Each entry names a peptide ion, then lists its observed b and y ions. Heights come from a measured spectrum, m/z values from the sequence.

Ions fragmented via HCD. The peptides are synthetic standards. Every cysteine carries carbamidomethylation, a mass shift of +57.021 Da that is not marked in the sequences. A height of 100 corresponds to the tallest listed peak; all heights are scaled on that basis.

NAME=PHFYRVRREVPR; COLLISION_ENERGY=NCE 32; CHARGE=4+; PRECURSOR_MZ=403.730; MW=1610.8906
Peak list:
175.1190,3% "y1";
235.1190,11% "b2";
272.1717,3% "y2";
328.6956,4% "y5(2+)";
356.5563,1% "y8(3+)";
371.2401,3% "y3";
371.5457,1% "b8(3+)";
406.7461,1% "y6(2+)";
410.9108,3% "y9(3+)";
414.5599,1% "b9(3+)";
456.2803,2% "y7(2+)";
459.9336,45% "y10(3+)";
478.7643,1% "b7(2+)";
479.9336,3% "b11(3+)";
500.2827,63% "y4";
505.6199,100% "y11(3+)";
534.3309,1% "y8(2+)";
615.8625,1% "y9(2+)";
656.3839,1% "y5";
670.8704,1% "b10(2+)";
689.3967,2% "y10(2+)";
719.3967,1% "b11(2+)"

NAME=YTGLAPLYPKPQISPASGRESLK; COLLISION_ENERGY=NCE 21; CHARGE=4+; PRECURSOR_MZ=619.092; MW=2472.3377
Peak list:
147.1128,1% "y1";
265.1183,29% "b2";
322.1397,3% "b3";
435.2238,6% "b4";
472.7616,1% "y9(2+)";
506.2609,11% "b5";
532.3019,2% "y15(3+)";
586.6563,2% "y16(3+)";
603.3137,1% "b6";
656.7020,80% "y18(3+)";
680.3810,35% "y19(3+)";
685.3754,2% "y13(2+)";
716.3978,1% "b7";
718.0757,5% "y20(3+)";
737.0828,100% "y21(3+)";
765.4218,1% "b14(2+)";
770.7654,15% "y22(3+)";
797.9492,3% "y15(2+)";
879.4611,2% "b8";
879.4809,2% "y16(2+)";
944.5160,1% "y9";
984.5493,2% "y18(2+)"

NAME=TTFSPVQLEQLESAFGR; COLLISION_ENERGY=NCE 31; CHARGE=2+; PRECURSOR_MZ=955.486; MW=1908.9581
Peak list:
175.1190,1% "y1";
203.1026,25% "b2";
232.1404,18% "y2";
350.1711,8% "b3";
379.2088,17% "y3";
437.2031,16% "b4";
450.2459,12% "y4";
454.2352,1% "y8(2+)";
518.7565,1% "y9(2+)";
534.2559,6% "b5";
537.2780,39% "y5";
633.3243,4% "b6";
639.3279,4% "y11(2+)";
666.3206,33% "y6";
737.3884,48% "y13(2+)";
761.3828,3% "b7";
779.4046,29% "y7";
780.9045,15% "y14(2+)";
874.4669,1% "b8";
907.4632,41% "y8";
1036.5059,79% "y9";
1131.5681,1% "b10";
1149.5898,71% "y10";
1277.6484,61% "y11";
1376.7168,17% "y12";
1473.7697,100% "y13";
1560.8016,19% "y14";
1707.8701,5% "y15"

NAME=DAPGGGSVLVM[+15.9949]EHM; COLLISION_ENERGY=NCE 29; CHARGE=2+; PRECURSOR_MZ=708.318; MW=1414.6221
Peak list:
150.0583,2% "y1";
187.0713,2% "b2";
284.1241,1% "b3";
287.1172,3% "y2";
341.1456,1% "b4";
416.1598,1% "y3";
542.2205,1% "b7";
563.1953,6% "y4";
566.7599,1% "y11(2+)";
615.2863,100% "y12(2+)";
641.2889,1% "b8";
650.8049,2% "y13(2+)";
662.2637,6% "y5";
754.3730,1% "b9";
775.3477,8% "y6";
853.4414,1% "b10";
874.4161,4% "y7";
961.4482,2% "y8";
1018.4696,2% "y9";
1075.4911,4% "y10";
1132.5126,7% "y11";
1229.5653,2% "y12"

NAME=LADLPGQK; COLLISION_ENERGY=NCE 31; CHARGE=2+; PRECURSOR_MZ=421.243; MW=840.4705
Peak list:
147.1128,25% "y1";
185.1284,28% "b2";
275.1714,6% "y2";
300.1554,30% "b3";
332.1928,7% "y3";
429.2456,100% "y4";
542.3297,23% "y5";
657.3566,67% "y6";
695.3723,3% "b7";
728.3937,58% "y7"

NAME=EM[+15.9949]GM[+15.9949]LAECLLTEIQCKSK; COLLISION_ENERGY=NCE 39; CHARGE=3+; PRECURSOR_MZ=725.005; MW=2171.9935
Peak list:
147.1128,90% "y1";
234.1448,41% "y2";
277.0853,36% "b2";
362.2398,28% "y3";
522.2704,94% "y4";
594.2262,15% "b5";
650.3290,68% "y5";
763.4131,59% "y6";
892.4557,53% "y7";
993.5034,100% "y8";
1106.5874,55% "y9";
1219.6715,23% "y10"

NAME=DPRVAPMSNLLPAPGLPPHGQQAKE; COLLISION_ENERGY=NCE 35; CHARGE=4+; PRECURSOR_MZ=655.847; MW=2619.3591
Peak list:
148.0604,72% "y1";
276.1554,18% "y2";
318.6768,21% "b6(2+)";
384.1971,5% "b7(2+)";
420.2228,12% "y12(3+)";
427.7131,9% "b8(2+)";
484.7346,12% "b9(2+)";
496.2514,35% "y9(2+)";
539.2936,18% "b5";
541.2766,17% "b10(2+)";
581.3042,9% "y11(2+)";
629.8306,100% "y12(2+)";
660.3311,9% "y6";
665.3491,13% "y13(2+)";
681.8635,6% "b13(2+)";
713.8755,21% "y14(2+)";
767.3868,13% "b7";
770.4175,6% "y15(2+)";
782.4109,11% "b23(3+)";
797.3900,17% "y7";
854.4189,26% "b8";
894.4428,20% "y8";
968.4619,45% "b9";
991.4955,79% "y9";
1081.5459,20% "b10";
1258.6538,7% "y12"

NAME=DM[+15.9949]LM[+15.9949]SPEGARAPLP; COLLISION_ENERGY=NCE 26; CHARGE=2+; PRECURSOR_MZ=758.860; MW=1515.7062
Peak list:
116.0706,25% "y1";
229.1547,2% "y2";
263.0696,46% "b2";
326.2074,16% "y3";
376.1537,45% "b3";
397.2445,8% "y4";
454.2534,3% "y9(2+)";
523.1891,43% "b4";
553.3456,16% "y5";
560.7417,3% "b10(2+)";
571.2872,5% "y11(2+)";
596.2603,21% "b11(2+)";
610.2211,24% "b5";
624.3828,7% "y6";
627.8292,20% "y12(2+)";
644.7867,19% "b12(2+)";
681.4042,21% "y7";
701.3287,100% "b13(2+)";
810.4468,5% "y8";
836.3165,6% "b7";
907.4996,92% "y9";
964.3751,5% "b9";
994.5316,64% "y10";
1120.4762,8% "b10";
1141.5670,24% "y11";
1191.5133,20% "b11";
1254.6511,10% "y12";
1401.6501,9% "b13"